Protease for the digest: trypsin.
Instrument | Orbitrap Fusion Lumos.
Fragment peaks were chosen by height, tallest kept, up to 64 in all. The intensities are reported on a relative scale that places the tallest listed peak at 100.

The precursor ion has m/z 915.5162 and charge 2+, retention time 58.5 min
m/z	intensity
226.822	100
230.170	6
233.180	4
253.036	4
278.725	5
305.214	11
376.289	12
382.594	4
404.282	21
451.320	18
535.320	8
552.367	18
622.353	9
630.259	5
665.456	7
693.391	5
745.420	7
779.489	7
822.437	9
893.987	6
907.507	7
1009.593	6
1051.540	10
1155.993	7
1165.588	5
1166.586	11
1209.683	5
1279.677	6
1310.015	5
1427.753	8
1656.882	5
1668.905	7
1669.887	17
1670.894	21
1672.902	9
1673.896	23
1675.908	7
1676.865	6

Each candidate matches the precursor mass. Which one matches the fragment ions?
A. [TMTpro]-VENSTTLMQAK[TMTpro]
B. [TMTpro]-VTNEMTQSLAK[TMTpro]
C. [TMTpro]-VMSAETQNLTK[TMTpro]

C.

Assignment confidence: 99%
Matched peaks: 305.214 cleaved tag, 376.289 a1, 404.282 b1, 451.320 y1, 535.320 b2, 552.367 y2, 622.353 b3, 665.456 y3, 693.391 b4, 779.489 y4, 822.437 b5, 1051.540 b7, 1165.588 b8